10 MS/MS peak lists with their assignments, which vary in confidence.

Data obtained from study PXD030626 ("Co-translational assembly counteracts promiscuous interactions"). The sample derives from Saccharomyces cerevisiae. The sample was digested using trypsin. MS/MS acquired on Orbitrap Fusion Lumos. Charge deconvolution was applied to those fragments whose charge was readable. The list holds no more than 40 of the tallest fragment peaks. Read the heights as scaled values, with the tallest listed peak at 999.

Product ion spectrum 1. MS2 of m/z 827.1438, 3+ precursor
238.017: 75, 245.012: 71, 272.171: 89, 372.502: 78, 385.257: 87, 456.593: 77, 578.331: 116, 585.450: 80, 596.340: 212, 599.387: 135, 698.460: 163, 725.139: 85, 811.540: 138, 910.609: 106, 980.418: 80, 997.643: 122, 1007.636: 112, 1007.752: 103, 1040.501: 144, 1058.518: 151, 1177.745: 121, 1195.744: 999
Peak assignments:
272.17: y2
385.26: y3
578.33: b6-H2O
596.34: b6
599.39: y5
698.46: y6
811.54: y7
910.61: y8
997.64: y9
1040.50: b10-H2O
1058.52: b10
1177.75: y11-H2O
1195.74: y11
Proposed sequence: APNITVPDYSIIPTSVLVTLLPR 0.90

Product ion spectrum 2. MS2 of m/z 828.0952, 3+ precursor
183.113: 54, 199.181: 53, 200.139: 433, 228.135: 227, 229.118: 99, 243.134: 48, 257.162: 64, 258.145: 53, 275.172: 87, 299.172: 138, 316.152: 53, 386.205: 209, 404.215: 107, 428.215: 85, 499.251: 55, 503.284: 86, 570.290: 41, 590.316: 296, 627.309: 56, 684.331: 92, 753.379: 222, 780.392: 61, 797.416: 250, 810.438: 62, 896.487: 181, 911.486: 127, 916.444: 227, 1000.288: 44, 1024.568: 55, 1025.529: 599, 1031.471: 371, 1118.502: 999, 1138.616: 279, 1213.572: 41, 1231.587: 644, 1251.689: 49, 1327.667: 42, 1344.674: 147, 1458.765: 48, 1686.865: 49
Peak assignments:
200.14: a2
228.14: b2
229.12: internal VE
243.13: internal EL
257.16: y2-H2O
258.15: y2-NH3
275.17: y2
299.17: b3
316.15: internal LSD
386.21: y3-H2O
404.22: y3
428.22: b4
499.25: b5
503.28: y4
590.32: y5
627.31: b6
684.33: b7
753.38: y6
780.39: b8-NH3
797.42: b8
896.49: b9
916.44: y7
1025.53: b10
1031.47: y8
1118.50: y9
1138.62: b11
1213.57: y10-H2O
1231.59: y10
1251.69: b12
1344.67: y11
Proposed sequence: NIAEAQGIVELLLSDYYSVEQK 0.99

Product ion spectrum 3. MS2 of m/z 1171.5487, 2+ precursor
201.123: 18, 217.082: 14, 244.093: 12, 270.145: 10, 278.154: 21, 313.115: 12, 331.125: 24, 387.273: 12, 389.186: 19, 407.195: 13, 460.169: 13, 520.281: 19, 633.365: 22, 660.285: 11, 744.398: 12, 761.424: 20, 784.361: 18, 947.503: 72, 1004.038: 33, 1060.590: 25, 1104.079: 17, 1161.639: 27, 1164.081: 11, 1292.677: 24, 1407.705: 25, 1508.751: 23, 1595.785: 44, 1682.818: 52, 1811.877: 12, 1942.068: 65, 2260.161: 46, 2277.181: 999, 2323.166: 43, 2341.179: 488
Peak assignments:
201.12: b2
270.15: b3-H2O
278.15: y2
313.12: internal SEN-H2O
331.13: internal SEN
389.19: y3-H2O
407.20: y3
460.17: internal SENE
520.28: y4
633.37: y5
660.29: b6
744.40: y6-NH3
761.42: y6
947.50: y7
1060.59: y8
1161.64: y9
1292.68: y10
1407.71: y11
1508.75: y12
1595.79: y13
1682.82: y14
Proposed sequence: SISENESSTDMTIWQLLEMK 0.99

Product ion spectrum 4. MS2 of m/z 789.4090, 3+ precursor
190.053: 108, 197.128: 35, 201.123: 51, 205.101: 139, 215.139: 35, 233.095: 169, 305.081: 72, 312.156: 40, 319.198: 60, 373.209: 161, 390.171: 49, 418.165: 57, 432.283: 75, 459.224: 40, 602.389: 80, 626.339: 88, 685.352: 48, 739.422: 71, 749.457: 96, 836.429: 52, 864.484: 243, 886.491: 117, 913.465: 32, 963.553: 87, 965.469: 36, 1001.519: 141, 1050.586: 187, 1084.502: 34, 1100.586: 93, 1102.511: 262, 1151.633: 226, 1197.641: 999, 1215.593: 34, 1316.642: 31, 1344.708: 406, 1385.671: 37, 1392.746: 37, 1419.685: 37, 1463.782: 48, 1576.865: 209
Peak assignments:
190.05: b1
201.12: y2-NH3
305.08: b2
319.20: y3
390.17: a3
418.17: b3
432.28: y4
602.39: y6
749.46: y7
864.48: y8
963.55: y9
1050.59: y10
1084.50: b10-H2O
1102.51: b10
1151.63: y11
1215.59: b11
1316.64: b12
1385.67: b13-H2O
Proposed sequence: (ac)-M(ox)DISKPVGSEITSVDFGILTAK 0.99

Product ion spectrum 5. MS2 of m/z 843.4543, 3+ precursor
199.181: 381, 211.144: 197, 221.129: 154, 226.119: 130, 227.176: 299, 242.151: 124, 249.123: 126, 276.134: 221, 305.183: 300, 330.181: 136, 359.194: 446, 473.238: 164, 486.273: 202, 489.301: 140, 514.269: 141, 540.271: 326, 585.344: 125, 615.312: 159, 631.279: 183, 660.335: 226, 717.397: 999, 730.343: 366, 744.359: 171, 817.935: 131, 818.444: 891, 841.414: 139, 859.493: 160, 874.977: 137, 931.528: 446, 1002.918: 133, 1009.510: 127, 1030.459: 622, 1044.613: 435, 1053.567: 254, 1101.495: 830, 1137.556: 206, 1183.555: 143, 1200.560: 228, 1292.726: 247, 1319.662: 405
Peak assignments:
199.18: a2
221.13: internal TF-CO
227.18: b2
249.12: internal TF
305.18: y3
489.30: y5
514.27: internal PMALT
615.31: b6-NH3
717.40: y7
818.44: y8
931.53: y9
1044.61: y10
1137.56: b10
1292.73: y12
1319.66: b12-H2O
Proposed sequence: LLANGYTFEQVTFLLTPMALTGK 0.90

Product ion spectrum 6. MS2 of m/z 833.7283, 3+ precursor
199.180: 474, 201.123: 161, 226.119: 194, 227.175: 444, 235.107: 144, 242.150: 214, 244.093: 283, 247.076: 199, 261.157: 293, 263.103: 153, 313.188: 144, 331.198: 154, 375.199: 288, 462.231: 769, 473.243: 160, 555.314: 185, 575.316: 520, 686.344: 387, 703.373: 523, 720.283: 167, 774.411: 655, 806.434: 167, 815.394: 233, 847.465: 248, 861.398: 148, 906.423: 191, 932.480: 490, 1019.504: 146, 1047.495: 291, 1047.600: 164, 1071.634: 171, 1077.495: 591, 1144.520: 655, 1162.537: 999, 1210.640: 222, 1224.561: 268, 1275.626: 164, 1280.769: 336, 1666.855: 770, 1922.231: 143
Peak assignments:
199.18: a2
201.12: internal LS
227.18: b2
235.11: internal FD-CO
242.15: internal QL
244.09: internal DQ
247.08: internal MD
261.16: y2
263.10: internal FD
313.19: internal AQL
375.20: y3
462.23: y4
473.24: b4
575.32: y5
686.34: y6-NH3
703.37: y6
774.41: y7
815.39: b7
932.48: y9
1077.50: b9
1144.52: y11-H2O
1162.54: y11
1224.56: b10
1275.63: y12
Proposed sequence: LLMDVDQFDFLDDGTAQLSNNK 0.99

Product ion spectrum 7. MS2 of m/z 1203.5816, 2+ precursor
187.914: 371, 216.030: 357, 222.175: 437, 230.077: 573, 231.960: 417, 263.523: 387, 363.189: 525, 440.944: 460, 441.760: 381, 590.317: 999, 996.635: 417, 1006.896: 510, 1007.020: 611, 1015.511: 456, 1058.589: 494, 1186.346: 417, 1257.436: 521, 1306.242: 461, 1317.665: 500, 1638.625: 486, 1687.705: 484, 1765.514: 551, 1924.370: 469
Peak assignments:
230.08: b2
363.19: y3
590.32: y5
1015.51: y18(2+)
1058.59: y9
Proposed sequence: DNFPFDNDAAQLQNLIINSEK 0.90

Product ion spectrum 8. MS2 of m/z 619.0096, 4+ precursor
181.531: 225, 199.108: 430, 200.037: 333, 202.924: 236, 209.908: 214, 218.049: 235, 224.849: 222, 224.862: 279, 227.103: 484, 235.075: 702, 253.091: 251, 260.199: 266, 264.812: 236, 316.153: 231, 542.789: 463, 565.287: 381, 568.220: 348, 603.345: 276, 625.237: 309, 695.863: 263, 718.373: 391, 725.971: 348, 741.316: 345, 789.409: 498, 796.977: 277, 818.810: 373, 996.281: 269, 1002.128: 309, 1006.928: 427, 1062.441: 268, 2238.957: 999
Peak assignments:
235.08: b2
260.20: y2
603.35: y5
718.37: y6
789.41: y7
1006.93: y18(2+)
1062.44: y19-H2O(2+)
2238.96: y20
Proposed sequence: SM(ox)PEDESHTSHDNSNADQNTLK 0.90

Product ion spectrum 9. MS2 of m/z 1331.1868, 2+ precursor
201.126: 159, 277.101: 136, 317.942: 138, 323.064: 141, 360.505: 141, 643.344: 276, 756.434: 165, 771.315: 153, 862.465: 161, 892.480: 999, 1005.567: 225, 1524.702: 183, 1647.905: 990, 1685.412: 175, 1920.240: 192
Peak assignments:
201.13: a2
643.34: internal PVAFLD
892.48: y8
1005.57: y9
1647.91: y15
Proposed sequence: DIQEDNSVIPVAFLDIPVFVTDSK 0.60; another sequence or form 0.40

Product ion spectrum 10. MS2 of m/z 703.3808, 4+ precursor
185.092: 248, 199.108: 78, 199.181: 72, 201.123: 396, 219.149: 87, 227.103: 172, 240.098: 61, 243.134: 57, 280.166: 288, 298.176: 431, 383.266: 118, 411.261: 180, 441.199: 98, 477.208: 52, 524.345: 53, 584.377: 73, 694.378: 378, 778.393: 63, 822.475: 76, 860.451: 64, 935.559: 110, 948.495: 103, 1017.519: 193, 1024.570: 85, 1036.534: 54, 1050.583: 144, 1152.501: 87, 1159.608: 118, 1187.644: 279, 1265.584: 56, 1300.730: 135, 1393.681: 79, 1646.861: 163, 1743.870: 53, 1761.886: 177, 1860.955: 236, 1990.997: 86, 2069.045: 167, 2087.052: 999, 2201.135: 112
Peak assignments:
185.09: internal PS
199.11: internal PE-CO
201.12: b2
227.10: internal PE
280.17: internal LPS-H2O
298.18: internal LPS
383.27: a4
411.26: b4
441.20: internal PEVD
694.38: y6
822.48: y7
935.56: y8
1050.58: y9
1187.64: y10
1300.73: y11
1646.86: y14
1761.89: y15
1860.96: y16
2069.05: y18-H2O
2087.05: y18
Proposed sequence: SILPSILPEVDSMQLHDLKPSYSLK 0.95